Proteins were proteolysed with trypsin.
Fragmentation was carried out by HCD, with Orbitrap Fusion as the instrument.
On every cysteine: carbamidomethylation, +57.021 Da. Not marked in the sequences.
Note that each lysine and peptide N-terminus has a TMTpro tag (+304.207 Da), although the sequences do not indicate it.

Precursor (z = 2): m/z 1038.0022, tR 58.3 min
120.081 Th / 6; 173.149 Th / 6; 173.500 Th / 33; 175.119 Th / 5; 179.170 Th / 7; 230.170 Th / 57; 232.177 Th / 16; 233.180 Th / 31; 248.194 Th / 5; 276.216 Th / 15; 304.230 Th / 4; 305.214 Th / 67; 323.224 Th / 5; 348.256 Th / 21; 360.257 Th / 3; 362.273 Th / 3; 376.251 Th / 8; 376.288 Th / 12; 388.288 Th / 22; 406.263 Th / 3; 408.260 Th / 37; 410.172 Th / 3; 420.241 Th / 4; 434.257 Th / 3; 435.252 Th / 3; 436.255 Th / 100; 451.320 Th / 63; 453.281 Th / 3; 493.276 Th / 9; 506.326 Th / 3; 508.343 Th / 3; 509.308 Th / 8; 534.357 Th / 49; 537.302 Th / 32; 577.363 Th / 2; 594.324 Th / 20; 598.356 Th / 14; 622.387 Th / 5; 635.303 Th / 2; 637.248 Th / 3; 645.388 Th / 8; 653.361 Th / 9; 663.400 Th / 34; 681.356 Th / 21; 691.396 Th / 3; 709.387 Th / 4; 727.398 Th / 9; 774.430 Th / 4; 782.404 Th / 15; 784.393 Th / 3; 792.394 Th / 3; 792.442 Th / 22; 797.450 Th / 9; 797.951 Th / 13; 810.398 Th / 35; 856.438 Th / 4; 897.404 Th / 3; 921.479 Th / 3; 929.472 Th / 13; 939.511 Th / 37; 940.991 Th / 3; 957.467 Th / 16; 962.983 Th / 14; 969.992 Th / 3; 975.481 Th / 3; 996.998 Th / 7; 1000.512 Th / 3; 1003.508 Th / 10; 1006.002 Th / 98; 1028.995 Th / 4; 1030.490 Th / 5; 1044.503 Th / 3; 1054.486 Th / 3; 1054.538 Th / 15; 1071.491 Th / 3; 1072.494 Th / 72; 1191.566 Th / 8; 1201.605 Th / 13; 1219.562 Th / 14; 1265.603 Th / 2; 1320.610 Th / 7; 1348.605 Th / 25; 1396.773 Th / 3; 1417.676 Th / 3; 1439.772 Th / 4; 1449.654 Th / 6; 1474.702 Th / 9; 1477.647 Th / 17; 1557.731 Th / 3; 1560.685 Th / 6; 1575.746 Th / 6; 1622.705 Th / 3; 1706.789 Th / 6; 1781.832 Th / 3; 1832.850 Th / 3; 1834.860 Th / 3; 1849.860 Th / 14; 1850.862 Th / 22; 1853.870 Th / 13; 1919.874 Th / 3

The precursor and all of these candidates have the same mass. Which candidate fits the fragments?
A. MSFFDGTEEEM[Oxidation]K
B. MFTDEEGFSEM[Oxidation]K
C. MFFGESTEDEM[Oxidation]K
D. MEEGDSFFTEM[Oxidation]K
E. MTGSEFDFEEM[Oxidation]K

MTGSEFDFEEM[Oxidation]K, option E.

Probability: 0.99
Assignments:
451.320,y1
598.356,y2
727.398,y3
856.438,y4
1003.508,y5
1265.603,y7
436.255,b1
537.302,b2
594.324,b3
681.356,b4
810.398,b5
957.467,b6
1072.494,b7
1219.562,b8
1348.605,b9
1477.647,b10
534.357,y2-CH4SO
663.400,y3-CH4SO
709.387,y3-H2O
792.442,y4-CH4SO
939.511,y5-CH4SO
1054.538,y6-CH4SO
1201.605,y7-CH4SO
1417.676,y9-CH4SO
1474.702,y10-CH4SO
1575.746,y11-CH4SO
792.394,b5-H2O
1054.486,b7-H2O
1560.685,b11-CH4SO
408.260,a1
509.308,a2
653.361,a4
782.404,a5
929.472,a6
1044.503,a7
1191.566,a8
1320.610,a9
1449.654,a10
1006.002,parent-CH4SO++
1028.995,parent-H2O++
410.172,int(FDF)
120.081,imm(F)
305.214,tag ion